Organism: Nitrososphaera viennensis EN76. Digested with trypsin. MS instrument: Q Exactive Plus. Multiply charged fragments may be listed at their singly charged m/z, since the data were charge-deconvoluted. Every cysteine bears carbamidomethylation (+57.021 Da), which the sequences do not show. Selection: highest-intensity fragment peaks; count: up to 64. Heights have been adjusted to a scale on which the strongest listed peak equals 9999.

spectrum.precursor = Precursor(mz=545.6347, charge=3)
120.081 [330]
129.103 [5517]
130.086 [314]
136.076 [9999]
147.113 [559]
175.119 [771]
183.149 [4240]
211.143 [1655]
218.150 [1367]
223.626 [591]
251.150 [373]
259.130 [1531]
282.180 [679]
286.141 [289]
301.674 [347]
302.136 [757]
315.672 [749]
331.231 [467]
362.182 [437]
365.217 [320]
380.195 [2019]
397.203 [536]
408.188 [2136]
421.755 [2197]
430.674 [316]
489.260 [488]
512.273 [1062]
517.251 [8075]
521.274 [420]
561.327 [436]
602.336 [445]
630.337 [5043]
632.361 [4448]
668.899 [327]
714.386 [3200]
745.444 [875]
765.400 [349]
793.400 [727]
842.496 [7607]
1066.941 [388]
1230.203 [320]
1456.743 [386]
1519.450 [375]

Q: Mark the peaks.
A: {"147.113": "y1 +K", "218.150": "y2 +A", "331.231": "y3 +I", "561.327": "y5 +TE", "632.361": "y6 +A", "745.444": "y7 +I", "842.496": "y8 +P", "421.755": "y8++", "251.150": "b2 +HI", "380.195": "b3 +E", "517.251": "b4 +H", "259.130": "b4++", "630.337": "b5 +L", "315.672": "b5++", "793.400": "b6 +Y", "397.203": "b6++", "129.103": "y1-H2O", "130.086": "y1-NH3", "362.182": "b3-H2O", "489.260": "a4", "765.400": "a6", "183.149": "internal-PI-CO", "211.143": "internal-PI", "282.180": "internal-PIA", "302.136": "internal-ATE", "512.273": "internal-PIATE", "136.076": "immonium Y"}

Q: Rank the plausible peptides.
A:
1. HIEHLYPIATEIAK 99%